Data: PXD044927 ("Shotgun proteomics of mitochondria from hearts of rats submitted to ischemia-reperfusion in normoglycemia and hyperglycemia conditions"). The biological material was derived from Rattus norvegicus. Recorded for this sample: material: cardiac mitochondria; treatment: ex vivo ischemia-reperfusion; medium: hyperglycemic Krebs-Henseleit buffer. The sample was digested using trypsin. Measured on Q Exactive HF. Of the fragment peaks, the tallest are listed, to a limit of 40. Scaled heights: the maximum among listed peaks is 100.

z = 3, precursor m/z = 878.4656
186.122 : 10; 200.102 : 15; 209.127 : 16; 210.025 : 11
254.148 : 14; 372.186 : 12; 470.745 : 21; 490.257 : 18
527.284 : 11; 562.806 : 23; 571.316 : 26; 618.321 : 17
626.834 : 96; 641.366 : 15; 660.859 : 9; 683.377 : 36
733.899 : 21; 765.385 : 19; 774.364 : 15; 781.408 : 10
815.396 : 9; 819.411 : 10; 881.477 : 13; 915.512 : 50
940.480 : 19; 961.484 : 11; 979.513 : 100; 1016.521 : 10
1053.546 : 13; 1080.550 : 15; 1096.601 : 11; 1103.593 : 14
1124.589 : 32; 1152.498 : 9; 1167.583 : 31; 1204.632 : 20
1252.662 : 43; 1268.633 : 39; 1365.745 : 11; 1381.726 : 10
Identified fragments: 781.408 y7+; 979.513 y9+ +PT; 490.257 y9++; 1080.550 y10+ +T; 1167.583 y11+ +S; 1268.633 y12+ +T; 1381.726 y13+ +I; 372.186 b4+; 641.366 b6+ +IR; 940.480 b9+ +PSD; 470.745 b9++; 527.284 b10++ +I; 1124.589 b11+ +A; 562.806 b11++; 1252.662 b12+ +Q; 626.834 b12++; 1365.745 b13+ +I; 683.377 b13++; 733.899 b14++ +T; 915.512 y9-CH4SO+; 1103.593 y11-CH4SO+; 1204.632 y12-CH4SO+; 618.321 b12-NH3++; 1096.601 a11+; 186.122 GK internal; 200.102 AQ internal
Candidate sequences:
- AGKDIRPSDIAQITSTPTSSM[Oxidation]LTVK | 0.90
Modifications: oxidation on M21; Molecular formula: C111H193N31O40S; Calculated mass: 2632.3742 Da; Mass error: +0.3 ppm; Matched intensity: 79%; Backbone bonds with an ion: 11 of 24; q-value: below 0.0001; Order not fixed by the main ion series: A1-D4, I5-R6, P7-D9, P17-T18, S19-K25